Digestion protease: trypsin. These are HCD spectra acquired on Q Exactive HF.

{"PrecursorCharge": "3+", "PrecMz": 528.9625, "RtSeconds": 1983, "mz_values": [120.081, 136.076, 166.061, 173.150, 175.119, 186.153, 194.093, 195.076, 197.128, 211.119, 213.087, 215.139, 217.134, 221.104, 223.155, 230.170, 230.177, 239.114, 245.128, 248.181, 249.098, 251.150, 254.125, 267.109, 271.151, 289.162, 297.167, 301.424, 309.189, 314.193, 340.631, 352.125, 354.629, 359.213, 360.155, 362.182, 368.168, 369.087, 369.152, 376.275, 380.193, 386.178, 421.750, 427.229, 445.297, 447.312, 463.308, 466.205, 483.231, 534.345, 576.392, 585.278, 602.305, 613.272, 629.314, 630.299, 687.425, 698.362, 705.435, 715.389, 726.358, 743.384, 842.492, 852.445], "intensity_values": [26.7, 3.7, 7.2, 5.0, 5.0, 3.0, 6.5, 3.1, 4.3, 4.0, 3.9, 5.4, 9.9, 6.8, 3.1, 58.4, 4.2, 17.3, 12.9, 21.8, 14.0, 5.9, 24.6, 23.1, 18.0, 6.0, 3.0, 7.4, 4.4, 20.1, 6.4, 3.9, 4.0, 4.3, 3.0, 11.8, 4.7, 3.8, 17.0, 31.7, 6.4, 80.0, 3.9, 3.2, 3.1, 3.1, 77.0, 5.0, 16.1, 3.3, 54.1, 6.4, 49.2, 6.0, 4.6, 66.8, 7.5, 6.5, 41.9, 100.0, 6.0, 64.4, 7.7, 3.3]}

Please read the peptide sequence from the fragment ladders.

At charge 3+, a precursor m/z of 528.9625 gives a neutral mass of 1583.866 Da.

The y-ion series, read from the C-terminus, with a start of 19.018 (water plus a proton):
y1 376.275: +357.257 = K(+229.16)
y2 463.308: +87.033 = S
y3 576.392: +113.084 = L/I
y4 705.435: +129.043 = E
y5 842.492: +137.057 = H
MH+ exceeds the last y ion by 742.38, corresponding to a stretch of undetermined residues

Take a proton (1.007) as the start and read the b series from the N-terminus:
b2 271.151: +270.144 = tentatively N + R, order unknown
b3 386.178: +115.027 = D
b4 483.231: +97.053 = P
b5 630.299: +147.068 = F
b6 743.384: +113.085 = L/I

These singly charged ions give only part of the sequence: [270.144]DPFLHELSK[+229.1629]. Leu and Ile weigh the same, so both are written L.

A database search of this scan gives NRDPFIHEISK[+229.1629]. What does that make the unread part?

270.144: NR, 270.144 by calculation
The peptide's calculated mass is 1583.862 Da.

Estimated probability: 99%
Annotation: 715.389 a6, 386.178 b3, 463.308 y2, 630.299 b5, 743.384 b6, 230.170 intact tag, 576.392 y3, 602.305 a5, 705.435 y4, 376.275 y1, 120.081 imm F, 254.125 b2-NH3, 267.109 HE internal, 271.151 b2, 239.114 HE-CO internal, 369.152 b3-NH3, 483.231 b4, 249.098 HE-H2O internal, 245.128 PF internal, 362.182 IHE-H2O internal, 217.134 PF-CO internal, 842.492 y5, 687.425 y4-H2O, 380.193 IHE internal, 613.272 b5-NH3, 726.358 b6-NH3, 251.150 IH internal, 466.205 b4-NH3, 368.168 b3-H2O, 421.750 y5 2+, 213.087 DP internal, 223.155 y2-H2O 2+, 445.297 y2-H2O, 360.155 DPF internal